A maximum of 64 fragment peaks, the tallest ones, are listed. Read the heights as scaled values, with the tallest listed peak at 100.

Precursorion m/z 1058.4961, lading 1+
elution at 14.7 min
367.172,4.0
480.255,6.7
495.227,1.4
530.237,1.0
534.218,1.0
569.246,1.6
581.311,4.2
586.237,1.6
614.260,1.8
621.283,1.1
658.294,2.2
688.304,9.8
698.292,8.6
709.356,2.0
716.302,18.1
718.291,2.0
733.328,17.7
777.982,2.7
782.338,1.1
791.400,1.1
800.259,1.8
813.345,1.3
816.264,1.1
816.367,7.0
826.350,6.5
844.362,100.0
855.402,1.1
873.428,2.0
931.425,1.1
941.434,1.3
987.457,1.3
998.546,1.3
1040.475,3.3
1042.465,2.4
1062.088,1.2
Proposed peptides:
- GEYQTHQPV (0.99)
Theoretical neutral mass: 1057.4829 Da | Precursor error: +5.6 ppm | Intensity explained: 79% | Bond coverage: 6 of 8 | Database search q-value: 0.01 | Protein match: BAG family molecular chaperone regulator 3 (BAG3, O95817) | Organism: Homo sapiens | Precursor neutral mass: 1057.489 Da
Interpreted peaks: internal QTH at 367.17, y4 at 480.26, internal QTHQ at 495.23, internal YQTH at 530.24, y5 at 581.31, a6 at 688.30, b6-H2O at 698.29, y6 at 709.36, b6 at 716.30, a7 at 816.37, b7-H2O at 826.35, b7 at 844.36, y7-NH3 at 855.40, b8 at 941.43, precursor-H2O at 1040.48

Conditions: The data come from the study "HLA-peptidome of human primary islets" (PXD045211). Sample: Homo sapiens. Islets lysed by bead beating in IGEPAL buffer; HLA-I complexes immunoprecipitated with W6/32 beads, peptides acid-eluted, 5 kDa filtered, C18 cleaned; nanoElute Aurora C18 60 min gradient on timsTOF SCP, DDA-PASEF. Conditions of this sample: material: pancreatic islets; clinical group: non-diabetic donor; treatment: none (untreated); extract: HLA class I-bound peptides (W6/32 immunoprecipitation). Keep in mind that nobody digested this sample with a protease before measuring it. Instrument of acquisition: timsTOF SCP.